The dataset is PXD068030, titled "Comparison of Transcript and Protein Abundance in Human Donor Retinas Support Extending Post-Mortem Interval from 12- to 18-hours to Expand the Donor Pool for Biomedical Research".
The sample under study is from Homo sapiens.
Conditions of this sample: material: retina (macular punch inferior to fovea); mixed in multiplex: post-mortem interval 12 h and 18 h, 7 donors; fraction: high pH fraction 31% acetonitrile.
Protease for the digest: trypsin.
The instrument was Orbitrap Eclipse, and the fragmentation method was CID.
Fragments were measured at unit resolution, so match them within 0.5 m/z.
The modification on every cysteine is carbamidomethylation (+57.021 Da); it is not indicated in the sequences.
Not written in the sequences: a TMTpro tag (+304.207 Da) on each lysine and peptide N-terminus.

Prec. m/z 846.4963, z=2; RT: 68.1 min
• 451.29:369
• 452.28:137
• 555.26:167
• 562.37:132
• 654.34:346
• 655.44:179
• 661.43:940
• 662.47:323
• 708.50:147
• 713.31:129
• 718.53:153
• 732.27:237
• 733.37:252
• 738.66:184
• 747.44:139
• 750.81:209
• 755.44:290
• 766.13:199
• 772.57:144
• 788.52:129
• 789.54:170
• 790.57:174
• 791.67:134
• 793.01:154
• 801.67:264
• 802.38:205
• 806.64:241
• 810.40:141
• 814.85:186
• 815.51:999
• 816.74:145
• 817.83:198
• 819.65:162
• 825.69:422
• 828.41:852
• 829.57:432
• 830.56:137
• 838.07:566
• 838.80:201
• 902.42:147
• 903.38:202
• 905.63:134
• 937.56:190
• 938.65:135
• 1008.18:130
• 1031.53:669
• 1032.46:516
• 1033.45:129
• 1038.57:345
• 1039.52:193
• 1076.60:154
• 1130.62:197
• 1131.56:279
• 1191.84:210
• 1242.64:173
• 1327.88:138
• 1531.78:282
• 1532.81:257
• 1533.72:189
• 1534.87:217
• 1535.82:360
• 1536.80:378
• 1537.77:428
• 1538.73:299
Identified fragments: y1 +K = 451.29 | y3 +PL = 661.43 | y4 +E = 790.57 | y5 +F = 937.56 | y6 +T = 1038.57 | b2 +SY = 555.26 | b3 +V = 654.34 | b4 +T = 755.44 | b5 +F = 902.42 | b6 +E = 1031.53 | y1 isotope = 452.28 | b3 isotope = 655.44 | y3 isotope = 662.47 | y5 isotope = 938.65 | b6 isotope = 1032.46 | y6 isotope = 1039.52
Possible peptides:
1. SYVTFEPLK, 0.99
Error: -0.6 ppm | Matched intensity: 30% | Bond coverage: 6 of 8 | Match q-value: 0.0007 | Protein: Pikachurin (EGFLAM, Q63HQ2) | Protein's organism: Homo sapiens | Peptide ends: one end was not made by the enzyme